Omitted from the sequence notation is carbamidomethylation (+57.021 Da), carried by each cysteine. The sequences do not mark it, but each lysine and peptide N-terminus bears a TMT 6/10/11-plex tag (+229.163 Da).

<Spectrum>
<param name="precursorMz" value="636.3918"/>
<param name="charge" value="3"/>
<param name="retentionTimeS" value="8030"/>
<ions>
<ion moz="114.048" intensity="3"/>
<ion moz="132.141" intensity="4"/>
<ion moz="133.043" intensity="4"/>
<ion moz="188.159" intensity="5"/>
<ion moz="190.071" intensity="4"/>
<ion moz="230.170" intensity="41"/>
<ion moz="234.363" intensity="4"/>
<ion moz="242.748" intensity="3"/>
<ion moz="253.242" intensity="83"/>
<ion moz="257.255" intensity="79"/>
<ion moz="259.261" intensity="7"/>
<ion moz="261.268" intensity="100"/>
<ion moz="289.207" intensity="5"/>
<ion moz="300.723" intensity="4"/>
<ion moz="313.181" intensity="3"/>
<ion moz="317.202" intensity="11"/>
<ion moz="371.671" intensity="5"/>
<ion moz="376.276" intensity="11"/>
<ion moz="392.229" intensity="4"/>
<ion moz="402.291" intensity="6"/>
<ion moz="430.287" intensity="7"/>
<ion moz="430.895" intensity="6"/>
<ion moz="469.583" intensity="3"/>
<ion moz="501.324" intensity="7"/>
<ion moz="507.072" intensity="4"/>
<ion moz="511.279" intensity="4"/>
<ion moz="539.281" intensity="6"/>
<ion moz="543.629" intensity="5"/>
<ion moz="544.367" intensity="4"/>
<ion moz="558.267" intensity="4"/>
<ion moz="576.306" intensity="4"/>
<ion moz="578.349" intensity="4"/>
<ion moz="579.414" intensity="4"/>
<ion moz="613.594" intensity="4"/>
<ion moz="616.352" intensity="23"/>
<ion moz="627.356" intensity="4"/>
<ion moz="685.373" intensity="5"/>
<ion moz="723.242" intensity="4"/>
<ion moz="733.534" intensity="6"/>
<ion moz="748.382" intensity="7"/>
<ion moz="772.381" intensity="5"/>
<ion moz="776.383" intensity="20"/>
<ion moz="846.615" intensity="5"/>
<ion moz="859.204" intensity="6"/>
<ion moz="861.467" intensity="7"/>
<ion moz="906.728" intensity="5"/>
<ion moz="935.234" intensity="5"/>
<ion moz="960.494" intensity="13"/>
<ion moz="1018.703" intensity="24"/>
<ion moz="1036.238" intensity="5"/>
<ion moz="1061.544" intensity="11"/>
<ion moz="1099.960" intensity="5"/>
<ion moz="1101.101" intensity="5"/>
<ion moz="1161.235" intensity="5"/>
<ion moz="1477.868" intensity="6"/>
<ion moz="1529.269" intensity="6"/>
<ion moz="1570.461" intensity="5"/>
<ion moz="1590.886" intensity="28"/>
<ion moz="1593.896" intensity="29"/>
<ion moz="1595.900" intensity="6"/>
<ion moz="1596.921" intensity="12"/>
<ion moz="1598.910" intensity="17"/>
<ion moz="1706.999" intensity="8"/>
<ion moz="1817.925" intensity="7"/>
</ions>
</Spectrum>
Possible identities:
* SIADCIATLKK [confident]
Modifications: only the fixed ones | Theoretical neutral mass: 1906.1530 Da | Intensity explained: 25% | Backbone bonds with an ion: 9 of 10 | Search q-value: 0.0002 | Observed mass: 1906.154 Da
Peak identities:
133.04: imm C(cam)
230.17: tag ion
289.21: a1
317.20: b1
376.28: y1
402.29: a2
430.29: b2
501.32: b3
616.35: b4
733.53: y2
748.38: a5
776.38: b5
846.62: y3
1018.70: y5
1061.54: b8

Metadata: Species sampled: Mytilus galloprovincialis. Sample details: run type: fraction series; material: gills; mixed conditions: control, solvent control (acetone) and TDCPP 10 µg/L at 7 and 28 days; extract: high pH reversed-phase peptide fraction; fraction: fraction 7. The protease here was trypsin. For these measurements the instrument was LTQ Orbitrap Elite.